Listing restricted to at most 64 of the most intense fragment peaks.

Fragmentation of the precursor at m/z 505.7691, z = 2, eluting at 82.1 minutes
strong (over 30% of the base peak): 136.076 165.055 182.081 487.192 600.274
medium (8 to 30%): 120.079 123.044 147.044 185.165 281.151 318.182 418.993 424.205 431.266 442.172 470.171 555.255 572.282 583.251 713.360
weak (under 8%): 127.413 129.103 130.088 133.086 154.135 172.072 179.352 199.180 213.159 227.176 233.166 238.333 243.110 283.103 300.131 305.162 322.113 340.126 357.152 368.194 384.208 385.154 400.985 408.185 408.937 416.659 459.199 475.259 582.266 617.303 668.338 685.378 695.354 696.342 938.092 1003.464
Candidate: NGQGFILVY (99%)
Modifications: none; Formula: C48H71N11O13; Calculated monoisotopic mass: 1009.5233 Da; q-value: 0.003; Observed mass: 1009.524 Da; Peptide ends: one end was not made by the enzyme
Fragment matches: 182.081 = y1, 136.076 = Imm-Y, 600.274 = b6-NH3, 487.192 = b5-NH3, 281.151 = y2, 713.360 = b7-NH3, 318.182 = internal-GFI, 185.165 = internal-LV-CO, 431.266 = internal-GFIL, 120.079 = Imm-F, 213.159 = internal-LV, 300.131 = b3, 617.303 = b6, 283.103 = b3-NH3, 340.126 = b4-NH3, 357.152 = b4, 227.176 = internal-IL, 243.110 = internal-GQG, 172.072 = b2, 199.180 = internal-IL-CO

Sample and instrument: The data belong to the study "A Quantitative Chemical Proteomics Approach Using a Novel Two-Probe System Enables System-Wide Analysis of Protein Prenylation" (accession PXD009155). The study's record names Homo sapiens and Mus musculus. The peptides come from proteins digested with trypsin. Acquired on Q Exactive.